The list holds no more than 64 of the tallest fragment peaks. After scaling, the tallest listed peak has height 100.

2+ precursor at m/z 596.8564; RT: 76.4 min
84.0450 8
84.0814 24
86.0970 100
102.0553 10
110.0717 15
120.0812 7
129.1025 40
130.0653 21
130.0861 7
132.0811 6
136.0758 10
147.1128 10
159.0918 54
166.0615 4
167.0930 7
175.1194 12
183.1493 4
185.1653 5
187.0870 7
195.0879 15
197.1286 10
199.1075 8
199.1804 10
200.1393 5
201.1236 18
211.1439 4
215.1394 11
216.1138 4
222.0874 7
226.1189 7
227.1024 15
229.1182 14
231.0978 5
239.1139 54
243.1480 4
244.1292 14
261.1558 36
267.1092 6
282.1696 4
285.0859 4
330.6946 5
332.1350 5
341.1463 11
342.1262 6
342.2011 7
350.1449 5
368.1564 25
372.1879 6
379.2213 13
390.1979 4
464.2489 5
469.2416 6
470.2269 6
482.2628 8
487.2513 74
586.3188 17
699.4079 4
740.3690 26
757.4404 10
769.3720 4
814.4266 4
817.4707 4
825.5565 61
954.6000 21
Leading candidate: THEPLTLLLR
Confidence: probable, 90%
Chemical formula: C54H93N15O15
Mass error: +0.6 ppm
Cleavages seen: 3 of 9
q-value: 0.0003
Protein match: CST complex subunit CTC1 (Ctc1, Q5SUQ9)
Residues whose order the peaks leave open: T1-H2, P4-L9
Peaks accounted for:
84.0450  imm. E-H2O
86.0970  imm. L/I
102.0553  imm. E
110.0717  imm. H
175.1194  y1
239.1139  b2
350.1449  b3-H2O
368.1564  b3
825.5565  y7
954.6000  y8
Probable co-eluting peptide: ELKETEGWDIVPENK, charge 3, m/z 596.30; its peaks: y1 147.1128, y2 261.1558, y3 390.1979, y4 487.2513, y5 586.3188, y6 699.4079, y7 814.4266

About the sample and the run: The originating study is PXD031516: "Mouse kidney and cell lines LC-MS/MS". The biological material was derived from Mus musculus. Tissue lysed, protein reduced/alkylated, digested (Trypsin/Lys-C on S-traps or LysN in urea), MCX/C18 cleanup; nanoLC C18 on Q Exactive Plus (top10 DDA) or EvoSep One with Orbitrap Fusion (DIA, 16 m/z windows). Recorded for this sample: genotype: wild type. The protease here was trypsin. These are HCD spectra.